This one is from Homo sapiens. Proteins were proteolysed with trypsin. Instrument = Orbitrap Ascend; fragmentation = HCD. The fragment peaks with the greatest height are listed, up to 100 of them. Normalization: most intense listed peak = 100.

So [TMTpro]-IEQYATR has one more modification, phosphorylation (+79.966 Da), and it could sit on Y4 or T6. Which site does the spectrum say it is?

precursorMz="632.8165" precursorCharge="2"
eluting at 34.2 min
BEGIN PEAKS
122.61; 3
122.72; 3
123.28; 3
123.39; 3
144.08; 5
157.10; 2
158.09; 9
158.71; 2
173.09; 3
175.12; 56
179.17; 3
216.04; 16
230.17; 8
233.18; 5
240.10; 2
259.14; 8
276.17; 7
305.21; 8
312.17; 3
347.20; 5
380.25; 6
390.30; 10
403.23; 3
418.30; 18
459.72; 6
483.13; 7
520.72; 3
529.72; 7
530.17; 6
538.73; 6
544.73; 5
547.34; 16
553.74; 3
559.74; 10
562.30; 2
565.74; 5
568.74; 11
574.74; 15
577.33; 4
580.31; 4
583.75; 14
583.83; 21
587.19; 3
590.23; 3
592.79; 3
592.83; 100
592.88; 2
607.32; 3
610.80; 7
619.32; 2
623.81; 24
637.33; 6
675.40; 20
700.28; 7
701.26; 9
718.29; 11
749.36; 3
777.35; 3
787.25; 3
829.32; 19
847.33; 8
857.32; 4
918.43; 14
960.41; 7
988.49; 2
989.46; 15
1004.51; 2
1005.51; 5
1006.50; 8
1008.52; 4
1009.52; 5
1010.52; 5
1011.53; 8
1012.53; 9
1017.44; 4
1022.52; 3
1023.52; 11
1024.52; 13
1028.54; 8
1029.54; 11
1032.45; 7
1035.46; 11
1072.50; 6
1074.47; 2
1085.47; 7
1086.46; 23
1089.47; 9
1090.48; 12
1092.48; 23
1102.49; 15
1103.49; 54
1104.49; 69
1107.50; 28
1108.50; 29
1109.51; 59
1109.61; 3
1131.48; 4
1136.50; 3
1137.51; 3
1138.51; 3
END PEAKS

y2 at 276.17, b4 at 918.43 and b5 at 989.46 can be explained by Y4 but not by T6. Position of the modification: Y4. Written out: [TMTpro]-IEQY[Phospho]ATR.

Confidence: high
Fragment ions: 158.09 -> y1-NH3, 175.12 -> y1, 216.04 -> immonium Y(ph), 259.14 -> y2-NH3, 276.17 -> y2, 305.21 -> whole tag, 347.20 -> y3, 390.30 -> a1, 418.30 -> b1, 547.34 -> b2, 583.83 -> precursor-H3PO4++, 590.23 -> y4, 623.81 -> precursor-H2O++, 675.40 -> b3, 700.28 -> y5-H2O, 701.26 -> y5-NH3, 718.29 -> y5, 829.32 -> y6-H2O, 847.33 -> y6, 918.43 -> b4, 989.46 -> b5, 1072.50 -> b6-H2O